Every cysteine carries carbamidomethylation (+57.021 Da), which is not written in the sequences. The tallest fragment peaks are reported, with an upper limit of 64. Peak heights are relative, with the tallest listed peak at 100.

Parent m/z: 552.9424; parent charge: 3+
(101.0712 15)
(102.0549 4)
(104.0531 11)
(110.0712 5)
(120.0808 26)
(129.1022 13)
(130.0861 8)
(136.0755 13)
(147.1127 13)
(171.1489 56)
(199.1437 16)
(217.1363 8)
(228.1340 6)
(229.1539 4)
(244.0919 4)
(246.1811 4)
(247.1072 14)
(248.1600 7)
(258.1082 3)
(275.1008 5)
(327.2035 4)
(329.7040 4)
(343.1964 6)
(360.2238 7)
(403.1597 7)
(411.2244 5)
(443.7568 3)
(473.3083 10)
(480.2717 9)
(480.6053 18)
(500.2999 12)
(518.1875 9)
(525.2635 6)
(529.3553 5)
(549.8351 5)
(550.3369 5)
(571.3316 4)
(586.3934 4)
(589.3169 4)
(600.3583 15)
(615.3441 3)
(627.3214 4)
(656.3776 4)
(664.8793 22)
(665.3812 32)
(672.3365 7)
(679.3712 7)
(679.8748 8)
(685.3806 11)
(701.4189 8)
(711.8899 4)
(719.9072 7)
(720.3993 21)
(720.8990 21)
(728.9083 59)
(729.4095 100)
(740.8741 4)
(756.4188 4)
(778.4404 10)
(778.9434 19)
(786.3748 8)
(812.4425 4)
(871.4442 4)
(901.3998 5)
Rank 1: MLRLGNADNFNYTK (0.99)
Molecular formula: C72H113N21O22S; Calculated mass: 1655.8090 Da; Backbone bonds with an ion: 9 of 13; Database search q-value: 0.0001; Organism: Homo sapiens; Residues whose order the peaks leave open: M1-G5
Assigned peaks: [(147.1127, "y1 +K"), (248.1600, "y2 +T"), (411.2244, "y3 +Y"), (525.2635, "y4 +N"), (672.3365, "y5 +F"), (786.3748, "y6 +N"), (901.3998, "y7 +D"), (571.3316, "b5"), (685.3806, "b6 +N"), (343.1964, "b6^2"), (756.4188, "b7 +A"), (871.4442, "b8 +D"), (129.1022, "y1-H2O"), (130.0861, "y1-NH3"), (217.1363, "a2"), (104.0531, "M immonium"), (120.0808, "F immonium"), (136.0755, "Y immonium")]

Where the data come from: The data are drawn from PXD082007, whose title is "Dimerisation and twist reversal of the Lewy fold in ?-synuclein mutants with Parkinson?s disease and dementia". The sample comes from Homo sapiens. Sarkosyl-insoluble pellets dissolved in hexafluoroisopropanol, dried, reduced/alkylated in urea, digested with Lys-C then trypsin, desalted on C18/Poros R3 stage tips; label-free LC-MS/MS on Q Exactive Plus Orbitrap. Recorded for this sample: material: brain; extract: sarkosyl-insoluble fraction; method: label-free LC-MS/MS, Q Exactive Plus. Digestion was done with trypsin. The data were collected using HCD fragmentation.